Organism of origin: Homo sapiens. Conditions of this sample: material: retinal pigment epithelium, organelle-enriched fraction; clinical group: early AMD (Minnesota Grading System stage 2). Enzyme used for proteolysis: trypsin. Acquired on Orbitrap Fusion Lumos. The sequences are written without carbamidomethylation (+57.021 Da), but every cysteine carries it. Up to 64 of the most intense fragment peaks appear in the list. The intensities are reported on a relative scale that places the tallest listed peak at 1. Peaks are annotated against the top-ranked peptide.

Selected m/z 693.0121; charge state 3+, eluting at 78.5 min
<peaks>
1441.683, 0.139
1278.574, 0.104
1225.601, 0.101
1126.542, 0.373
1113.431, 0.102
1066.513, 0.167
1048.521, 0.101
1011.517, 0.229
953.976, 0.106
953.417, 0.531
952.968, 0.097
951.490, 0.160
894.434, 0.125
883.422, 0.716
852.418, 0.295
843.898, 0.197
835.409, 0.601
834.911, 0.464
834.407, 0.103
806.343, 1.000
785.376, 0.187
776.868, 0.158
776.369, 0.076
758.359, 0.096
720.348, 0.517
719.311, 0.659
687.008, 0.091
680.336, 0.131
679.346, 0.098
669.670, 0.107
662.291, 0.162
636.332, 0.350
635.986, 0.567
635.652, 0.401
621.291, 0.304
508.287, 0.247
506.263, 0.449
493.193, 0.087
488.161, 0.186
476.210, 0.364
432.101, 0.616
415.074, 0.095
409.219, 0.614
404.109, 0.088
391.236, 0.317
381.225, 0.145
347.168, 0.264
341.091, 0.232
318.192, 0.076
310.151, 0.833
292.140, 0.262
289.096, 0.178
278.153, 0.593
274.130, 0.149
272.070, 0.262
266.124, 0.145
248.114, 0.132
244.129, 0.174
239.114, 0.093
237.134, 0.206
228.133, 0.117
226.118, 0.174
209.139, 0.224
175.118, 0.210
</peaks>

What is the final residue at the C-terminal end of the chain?
Lysine [K].

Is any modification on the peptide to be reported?
No modifications to list.

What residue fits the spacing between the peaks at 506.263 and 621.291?
Measured gap 115.028 versus residue mass 115.027: a match to aspartate (D).

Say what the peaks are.
278.153 (y2), 391.236 (y3), 506.263 (y4), 621.291 (y5), 883.422 (y7), 1011.517 (y8), 1126.542 (y9), 1225.601 (y10), 1441.683 (y12), 785.376 (y13++), 834.911 (y14++), 952.968 (y16++), 635.652 (y16+++), 310.151 (b3), 409.219 (b4), 508.287 (b5), 852.418 (b8), 951.490 (b9), 1066.513 (b10), 679.346 (b12++), 843.898 (b15++), 776.369 (y13-H2O++), 776.868 (y13-NH3++), 292.140 (b3-H2O), 834.407 (b8-H2O), 381.225 (a4), 687.008 (precursor-H2O+++), 209.139 (internal-HV-CO), 228.133 (internal-VQ), 237.134 (internal-HV), 239.114 (internal-TH), 244.129 (internal-DK), 493.193 (internal-YVDD), 635.986 (y16+++ iso1), 835.409 (y14++ iso1)

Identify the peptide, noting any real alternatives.
ATHVVQSEVDKYVDDIMK
P(correct): 99%